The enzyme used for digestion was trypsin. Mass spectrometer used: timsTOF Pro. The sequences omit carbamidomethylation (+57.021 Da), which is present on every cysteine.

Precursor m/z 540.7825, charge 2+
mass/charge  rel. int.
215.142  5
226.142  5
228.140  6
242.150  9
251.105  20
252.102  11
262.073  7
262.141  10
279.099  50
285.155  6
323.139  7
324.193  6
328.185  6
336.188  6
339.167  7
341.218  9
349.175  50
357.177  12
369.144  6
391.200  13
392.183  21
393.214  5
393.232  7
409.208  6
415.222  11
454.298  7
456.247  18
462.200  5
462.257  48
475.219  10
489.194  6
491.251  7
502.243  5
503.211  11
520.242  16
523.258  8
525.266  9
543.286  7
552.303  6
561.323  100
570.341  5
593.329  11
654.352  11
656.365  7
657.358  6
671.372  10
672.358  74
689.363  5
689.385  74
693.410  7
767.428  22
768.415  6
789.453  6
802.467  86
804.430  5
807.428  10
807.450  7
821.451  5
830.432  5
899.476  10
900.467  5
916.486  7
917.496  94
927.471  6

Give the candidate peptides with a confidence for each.
YDLQVLSDK
P(correct): 99%

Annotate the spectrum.
int LQ (242.150) | a2 (251.105) | y2 (262.141) | b2 (279.099) | y6-H2O++ (336.188) | int LQV (341.218) | y3 (349.175) | int DLQ (357.177) | b3 (392.183) | int VLSD (415.222) | int DLQV (456.247) | y4 (462.257) | b4-NH3 (503.211) | b4 (520.242) | y5 (561.323) | y6-H2O (671.372) | y6-NH3 (672.358) | y6 (689.385) | y7 (802.467) | y8-NH3 (900.467) | y8 (917.496)

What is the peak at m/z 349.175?
That's y3 at m/z 349.175, in other words the last 3 residues (SDK), charge 1+.

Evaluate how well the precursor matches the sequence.
The calculated value is m/z 540.7822, and the resulting error is +0.5 ppm.

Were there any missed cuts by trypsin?
Missed sites: 0.

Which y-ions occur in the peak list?
y2, y3, y4, y5, y6, y7 and y8.